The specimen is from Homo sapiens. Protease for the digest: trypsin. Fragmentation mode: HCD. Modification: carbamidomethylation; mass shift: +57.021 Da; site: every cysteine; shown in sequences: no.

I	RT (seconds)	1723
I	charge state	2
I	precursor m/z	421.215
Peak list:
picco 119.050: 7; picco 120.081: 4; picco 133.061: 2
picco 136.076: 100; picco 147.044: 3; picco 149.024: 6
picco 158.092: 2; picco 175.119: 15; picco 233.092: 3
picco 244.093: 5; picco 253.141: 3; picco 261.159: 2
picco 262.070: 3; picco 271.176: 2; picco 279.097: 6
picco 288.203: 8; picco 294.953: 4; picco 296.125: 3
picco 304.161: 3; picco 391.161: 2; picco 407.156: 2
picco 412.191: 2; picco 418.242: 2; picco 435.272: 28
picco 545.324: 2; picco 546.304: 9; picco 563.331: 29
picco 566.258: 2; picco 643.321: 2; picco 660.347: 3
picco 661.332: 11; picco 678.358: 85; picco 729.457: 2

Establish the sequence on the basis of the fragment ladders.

The 2+ precursor at m/z 421.215 corresponds to a neutral mass of 840.415 Da.

The y series is read from the C-terminus and starts from water plus a proton (19.018):
y1 175.119: +156.101 = R
y2 288.203: +113.084 = L/I
y3 435.272: +147.069 = F
y4 563.331: +128.059 = Q
y5 678.358: +115.027 = D
Last y -> MH+ (whole peptide): 163.06 = Y

The b-ion series, read from the N-terminus, with a start of 1.007 (one proton):
b2 279.097: +278.090 = a gap, perhaps D + Y, or F + M, or M + M(+15.99)
b3 407.156: +128.059 = Q
Delta (MH+ - H2O - last b): 416.26 = residues not identified by this step

Assigned peptide YDQFLR, theoretical mass 840.413 Da. The ladders do not distinguish L from I.

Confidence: almost certain, 99%
Identified fragments: 136.076 [Y immonium] | 678.358 [y5] | 563.331 [y4] | 435.272 [y3] | 175.119 [y1] | 661.332 [y5-NH3] | 546.304 [y4-NH3] | 288.203 [y2] | 279.097 [b2] | 244.093 [internal-DQ] | 120.081 [F immonium] | 660.347 [y5-H2O] | 418.242 [y3-NH3] | 271.176 [y2-NH3] | 391.161 [internal-DQF] | 545.324 [y4-H2O] | 407.156 [b3] | 158.092 [y1-NH3] | 261.159 [internal-FL]